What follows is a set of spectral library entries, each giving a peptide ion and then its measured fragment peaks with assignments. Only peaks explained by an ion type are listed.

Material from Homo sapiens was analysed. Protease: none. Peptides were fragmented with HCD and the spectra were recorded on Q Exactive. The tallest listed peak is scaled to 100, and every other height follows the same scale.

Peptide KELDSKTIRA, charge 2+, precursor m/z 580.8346
84.0450	9	imm. E-H2O
84.0814	100	imm. K-NH3
86.0970	22	imm. L/I
101.1077	15	a1
102.0553	11	imm. E
240.1340	37	b2-H2O
241.1187	7	b2-NH3
246.1567	2	y2
258.1451	10	b2
353.2202	5	b3-H2O
359.2405	4	y3
371.2284	13	b3
452.2690	17	y8²⁺
460.2894	13	y4
468.2485	2	b4-H2O
486.2585	17	b4
507.7810	8	y9-H2O²⁺
516.7898	23	y9²⁺
536.3170	8	b9²⁺
571.8386	15	precursor-H2O²⁺
588.3845	8	y5
675.4143	40	y6
701.3792	5	b6
790.4407	35	y7
903.5259	68	y8
1014.5538	5	y9-H2O
1032.5677	55	y9
Confidence: 99%